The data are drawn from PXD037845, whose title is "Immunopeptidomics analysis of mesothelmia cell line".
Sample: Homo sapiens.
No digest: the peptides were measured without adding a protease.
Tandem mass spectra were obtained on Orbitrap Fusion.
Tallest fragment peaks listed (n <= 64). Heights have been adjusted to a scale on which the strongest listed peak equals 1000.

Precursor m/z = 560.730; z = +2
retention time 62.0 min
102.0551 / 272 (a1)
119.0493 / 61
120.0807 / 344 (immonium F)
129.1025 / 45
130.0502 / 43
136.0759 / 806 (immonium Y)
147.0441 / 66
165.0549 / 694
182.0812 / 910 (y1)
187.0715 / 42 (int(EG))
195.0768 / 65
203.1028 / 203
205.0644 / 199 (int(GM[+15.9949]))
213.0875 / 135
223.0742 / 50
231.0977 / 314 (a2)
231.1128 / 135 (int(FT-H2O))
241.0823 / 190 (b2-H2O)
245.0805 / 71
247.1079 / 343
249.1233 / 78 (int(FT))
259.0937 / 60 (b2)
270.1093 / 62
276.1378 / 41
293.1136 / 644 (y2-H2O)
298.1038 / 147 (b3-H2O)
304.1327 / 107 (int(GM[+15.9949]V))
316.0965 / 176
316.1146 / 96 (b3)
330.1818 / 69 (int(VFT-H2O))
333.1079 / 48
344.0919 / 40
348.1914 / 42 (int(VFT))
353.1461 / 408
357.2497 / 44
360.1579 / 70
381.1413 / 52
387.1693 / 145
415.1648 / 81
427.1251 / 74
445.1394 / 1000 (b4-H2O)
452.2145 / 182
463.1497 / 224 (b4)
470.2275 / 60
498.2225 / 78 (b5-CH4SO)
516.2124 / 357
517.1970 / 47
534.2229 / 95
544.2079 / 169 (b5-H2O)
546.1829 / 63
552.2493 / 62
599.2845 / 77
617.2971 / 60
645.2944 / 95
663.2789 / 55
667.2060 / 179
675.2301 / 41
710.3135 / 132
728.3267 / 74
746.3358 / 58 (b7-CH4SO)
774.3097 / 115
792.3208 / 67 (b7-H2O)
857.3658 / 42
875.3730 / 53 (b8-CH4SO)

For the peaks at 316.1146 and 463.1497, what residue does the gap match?
The gap equals 147.0351 and corresponds to methionine (M) with oxidation, which has a residue mass of 147.0354.

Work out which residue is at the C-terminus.
It is tyrosine (Y).

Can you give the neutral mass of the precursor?
From (m/z − 1.00728) × 2 we get 1119.445 Da.

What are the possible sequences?
EEGM[+15.9949]VFTEY
Probability: 99%

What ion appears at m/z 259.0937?
The m/z 259.0937 peak is b2, meaning the first 2 residues (EE), charge 1+.